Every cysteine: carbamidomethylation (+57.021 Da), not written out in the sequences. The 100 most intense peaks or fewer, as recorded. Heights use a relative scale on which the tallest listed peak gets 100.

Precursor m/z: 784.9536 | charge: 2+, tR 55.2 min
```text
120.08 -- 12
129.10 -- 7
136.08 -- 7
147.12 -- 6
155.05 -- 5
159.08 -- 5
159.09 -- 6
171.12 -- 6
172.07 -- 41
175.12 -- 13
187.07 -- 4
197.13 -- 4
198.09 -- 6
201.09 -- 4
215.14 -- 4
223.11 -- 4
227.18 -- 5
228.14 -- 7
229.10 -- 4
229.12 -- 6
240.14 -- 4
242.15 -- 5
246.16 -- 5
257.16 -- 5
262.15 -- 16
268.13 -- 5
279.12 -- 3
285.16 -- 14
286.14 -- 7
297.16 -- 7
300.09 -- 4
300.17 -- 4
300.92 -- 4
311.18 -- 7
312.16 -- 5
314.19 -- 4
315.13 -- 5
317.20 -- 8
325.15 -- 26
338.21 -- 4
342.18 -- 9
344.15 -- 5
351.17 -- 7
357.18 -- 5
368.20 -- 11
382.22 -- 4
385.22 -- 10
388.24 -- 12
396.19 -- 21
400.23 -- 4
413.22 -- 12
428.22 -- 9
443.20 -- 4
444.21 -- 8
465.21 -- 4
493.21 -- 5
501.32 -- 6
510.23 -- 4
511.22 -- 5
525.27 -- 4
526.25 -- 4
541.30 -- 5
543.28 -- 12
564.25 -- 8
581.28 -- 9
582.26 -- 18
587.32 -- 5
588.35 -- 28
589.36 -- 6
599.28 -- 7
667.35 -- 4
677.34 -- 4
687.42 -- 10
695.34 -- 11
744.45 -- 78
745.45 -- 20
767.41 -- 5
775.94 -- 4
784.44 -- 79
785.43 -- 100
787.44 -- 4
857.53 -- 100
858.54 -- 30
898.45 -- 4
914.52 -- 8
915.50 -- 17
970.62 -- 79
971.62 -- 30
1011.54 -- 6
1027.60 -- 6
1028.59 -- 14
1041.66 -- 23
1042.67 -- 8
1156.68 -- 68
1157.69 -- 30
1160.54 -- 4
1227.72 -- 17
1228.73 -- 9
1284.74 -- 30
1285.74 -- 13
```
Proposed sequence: GNLGAN[Deamidated]AILGVSIAAAR - firm, 98%
Mods: deamidation on N6
Monoisotopic mass: 1567.8682 Da
Intensity explained: 64%
Protein: Enolase (eno, A0A1D2K5L8)
Location: 104-120
Protein's organism: Brochothrix thermosphacta
Fragment annotation: 155.05 b2-NH3, 159.08 AN[Deamidated]-CO internal, 171.12 LG internal, 172.07 b2, 175.12 y1, 187.07 AN[Deamidated] internal, 227.18 IL internal, 228.14 NL internal, 242.15 LGA internal, 246.16 y2, 257.16 a3, 268.13 b3-NH3, 285.16 b3, 314.19 a4, 315.13 GAN[Deamidated]A internal, 317.20 y3, 325.15 b4-NH3, 342.18 b4, 357.18 LGAN[Deamidated] internal, 385.22 a5, 388.24 y4, 396.19 b5-NH3, 413.22 b5, 501.32 y5, 510.23 b6-H2O, 511.22 b6-NH3, 581.28 b7-H2O, 582.26 b7-NH3, 588.35 y6, 589.36 y6 isotope, 599.28 b7, 687.42 y7, 695.34 b8-NH3, 744.45 y8, 745.45 y8 isotope, 775.94 p-H2O++, 857.53 y9, 858.54 y9 isotope, 970.62 y10, 971.62 y10 isotope, 1041.66 y11, 1042.67 y11 isotope, 1156.68 y12, 1157.69 y12 isotope, 1227.72 y13, 1228.73 y13 isotope, 1284.74 y14, 1285.74 y14 isotope

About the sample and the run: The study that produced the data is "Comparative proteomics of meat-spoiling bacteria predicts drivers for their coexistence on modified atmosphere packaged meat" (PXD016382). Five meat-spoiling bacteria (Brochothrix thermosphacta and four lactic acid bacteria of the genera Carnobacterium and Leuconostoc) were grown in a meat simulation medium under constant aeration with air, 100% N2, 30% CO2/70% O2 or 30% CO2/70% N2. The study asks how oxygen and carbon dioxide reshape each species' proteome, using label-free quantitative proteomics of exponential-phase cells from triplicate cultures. Sample conditions: material: bacterial cells; medium: meat simulation medium; time: exponential growth phase. Digestion enzyme: trypsin. The instrument was Q Exactive HF-X, and the fragmentation method was HCD.